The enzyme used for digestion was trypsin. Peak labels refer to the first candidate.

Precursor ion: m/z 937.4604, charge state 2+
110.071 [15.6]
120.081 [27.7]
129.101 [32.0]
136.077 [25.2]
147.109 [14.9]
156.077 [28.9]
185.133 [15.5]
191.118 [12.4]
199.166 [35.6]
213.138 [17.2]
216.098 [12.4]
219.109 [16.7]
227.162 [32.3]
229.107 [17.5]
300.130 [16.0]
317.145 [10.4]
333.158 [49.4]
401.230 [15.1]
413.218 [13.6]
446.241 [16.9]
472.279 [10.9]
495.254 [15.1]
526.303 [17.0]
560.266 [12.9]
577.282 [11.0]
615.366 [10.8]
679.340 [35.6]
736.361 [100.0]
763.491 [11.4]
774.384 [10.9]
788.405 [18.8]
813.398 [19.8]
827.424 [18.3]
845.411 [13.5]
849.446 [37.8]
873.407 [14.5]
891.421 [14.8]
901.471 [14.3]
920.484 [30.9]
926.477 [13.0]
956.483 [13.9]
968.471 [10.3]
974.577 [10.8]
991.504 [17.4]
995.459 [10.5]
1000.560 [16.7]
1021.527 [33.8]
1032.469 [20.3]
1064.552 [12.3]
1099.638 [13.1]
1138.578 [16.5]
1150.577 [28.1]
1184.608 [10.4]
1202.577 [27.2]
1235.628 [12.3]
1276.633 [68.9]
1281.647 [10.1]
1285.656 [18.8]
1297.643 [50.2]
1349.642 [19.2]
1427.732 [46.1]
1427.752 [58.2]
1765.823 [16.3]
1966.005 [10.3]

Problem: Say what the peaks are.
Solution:
120.081,F immonium
129.101,y1-H2O
136.077,Y immonium
191.118,a2
219.109,b2
333.158,b3
446.241,b4
495.254,y4
577.282,b5
679.340,y6
736.361,y7
849.446,y8
920.484,y9
1021.527,y10
1138.578,b10
1150.577,y11
1297.643,y12

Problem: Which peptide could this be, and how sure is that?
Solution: AFNLMFETAIGPSGQYK
Conf.: secure